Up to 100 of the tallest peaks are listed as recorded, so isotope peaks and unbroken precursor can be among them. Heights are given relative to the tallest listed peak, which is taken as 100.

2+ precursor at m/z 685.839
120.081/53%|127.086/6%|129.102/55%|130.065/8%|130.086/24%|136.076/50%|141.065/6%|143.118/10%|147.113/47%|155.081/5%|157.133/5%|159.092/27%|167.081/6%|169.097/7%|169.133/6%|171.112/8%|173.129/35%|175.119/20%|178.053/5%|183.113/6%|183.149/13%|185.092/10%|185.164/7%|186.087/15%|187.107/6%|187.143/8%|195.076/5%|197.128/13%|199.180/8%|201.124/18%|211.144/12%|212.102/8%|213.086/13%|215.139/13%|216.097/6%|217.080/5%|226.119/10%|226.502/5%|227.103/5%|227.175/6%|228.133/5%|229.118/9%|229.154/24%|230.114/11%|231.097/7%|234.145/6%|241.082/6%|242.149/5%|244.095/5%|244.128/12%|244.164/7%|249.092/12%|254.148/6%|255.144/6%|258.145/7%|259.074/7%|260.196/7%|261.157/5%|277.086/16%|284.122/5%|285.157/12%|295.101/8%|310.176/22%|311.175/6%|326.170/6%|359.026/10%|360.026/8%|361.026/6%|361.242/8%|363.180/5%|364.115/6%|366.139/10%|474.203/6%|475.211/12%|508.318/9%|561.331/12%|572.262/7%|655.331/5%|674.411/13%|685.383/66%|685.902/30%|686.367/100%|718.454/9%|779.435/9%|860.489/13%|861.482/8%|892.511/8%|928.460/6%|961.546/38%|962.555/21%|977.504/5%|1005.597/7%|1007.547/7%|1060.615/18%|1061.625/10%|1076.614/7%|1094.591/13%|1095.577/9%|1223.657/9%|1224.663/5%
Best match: M[Oxidation]ESFWLAETLK
Confidence: very strong, 99%
Also possible: n/a
Mods: oxidation on M1
Formula: C63H95N13O19S
Measured neutral mass: 1369.663 Da
Fragment annotation: 129.102 y1-H2O, 120.081 imm. F, 147.113 y1, 159.092 imm. W, 130.086 y1-NH3, 277.086 b2, 213.086 b2-CH4SO, 674.411 y6, 1094.591 y9, 860.489 y7, 561.331 y5, 249.092 a2, 361.242 y3, 260.196 y2, 259.074 b2-H2O, 1007.547 y8, 364.115 b3

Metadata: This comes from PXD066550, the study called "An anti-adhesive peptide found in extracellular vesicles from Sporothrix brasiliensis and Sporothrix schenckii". Material from Sporothrix sp. was analysed. EVs lyophilized, bead-lysed in 8 M urea, reduced (DTT), alkylated (iodoacetamide), trypsin-digested, stage-tip desalted; nanoLC C18 90-min gradient on Orbitrap Exploris 480, DDA with HCD. The proteins were cleaved with trypsin. MS/MS on Orbitrap Exploris 480, fragmentation by HCD.